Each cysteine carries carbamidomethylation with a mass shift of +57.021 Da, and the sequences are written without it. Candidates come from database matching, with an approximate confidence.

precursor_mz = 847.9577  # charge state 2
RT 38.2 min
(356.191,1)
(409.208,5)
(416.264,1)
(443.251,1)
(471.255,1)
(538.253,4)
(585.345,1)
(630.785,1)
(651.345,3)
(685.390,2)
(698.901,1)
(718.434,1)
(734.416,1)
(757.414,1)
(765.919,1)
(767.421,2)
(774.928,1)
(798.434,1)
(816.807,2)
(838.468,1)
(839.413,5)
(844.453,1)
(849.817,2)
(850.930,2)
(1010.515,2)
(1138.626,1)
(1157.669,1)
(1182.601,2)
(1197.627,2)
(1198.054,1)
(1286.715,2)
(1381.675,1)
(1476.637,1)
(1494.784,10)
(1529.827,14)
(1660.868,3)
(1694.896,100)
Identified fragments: y3 409.208, b4 443.251, y4 538.253, y5 651.345, b6 685.390, b12-H2O²⁺ 698.901, y8 1010.515, y9 1138.626, b10 1157.669, b11 1286.715, y11 1381.675, y12 1494.784, b13 1529.827, precursor 1694.896
Proposed peptide: SILENKYPVIEKDF
ID confidence: very high
Other possibilities: none
Molecular formula: C79H123N17O24
Backbone bonds with an ion: 9 of 13
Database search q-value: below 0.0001
Protein: Glutamate racemase (murI, A0A1M5G2U2)
Location: 246-259
Species: Flavobacterium johnsoniae
Observed mass: 1693.901 Da
Order taken from the database: S1-I2, Y7-V9, K12-D13

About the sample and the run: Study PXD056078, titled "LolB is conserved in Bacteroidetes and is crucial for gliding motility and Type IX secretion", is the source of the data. Derived from Flavobacterium johnsoniae. Enzyme used for proteolysis: trypsin. Tandem mass spectra were obtained on timsTOF Pro.